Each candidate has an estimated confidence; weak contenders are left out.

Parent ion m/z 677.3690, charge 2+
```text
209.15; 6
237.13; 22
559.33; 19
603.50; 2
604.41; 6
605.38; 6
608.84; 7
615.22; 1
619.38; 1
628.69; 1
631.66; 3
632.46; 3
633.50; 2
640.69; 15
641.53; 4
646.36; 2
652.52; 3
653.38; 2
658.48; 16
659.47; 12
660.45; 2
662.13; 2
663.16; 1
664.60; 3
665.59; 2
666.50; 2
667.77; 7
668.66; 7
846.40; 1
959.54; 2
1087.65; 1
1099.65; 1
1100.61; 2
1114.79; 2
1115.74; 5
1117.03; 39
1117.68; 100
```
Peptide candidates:
  HVPGGGNVQIQNK[Label:13C(6)]	confident
PTMs: a heavy SILAC label on K13
Calculated mass: 1352.7256 Da
Error: -1.6 ppm
Backbone bonds with an ion: 4 of 12
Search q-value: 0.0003
Protein match: Microtubule-associated protein 4 (Map4, P27546)
Protein positions: 989-1001
Species: Mus musculus
Measured neutral mass: 1352.723 Da
Order not shown by the fragments: P3-Q9, Q11-K13
Fragment annotation: a2 209.15, b2 237.13, y11²⁺ 559.33, y12²⁺ 608.84, precursor-H2O²⁺ 668.66, b9 846.40, b10 959.54, y11 1117.68

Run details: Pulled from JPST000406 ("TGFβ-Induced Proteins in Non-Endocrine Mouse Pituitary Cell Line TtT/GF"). Sample from Mus musculus. Recorded for this sample: strain: TtT/GF; material: cultured cells; silac mix: vehicle (light) and TGFβ (heavy); fraction: fraction 21. Digestion protease: trypsin. The spectra were recorded on LTQ Orbitrap. Fragment masses are of low resolution, good to about 0.5 m/z.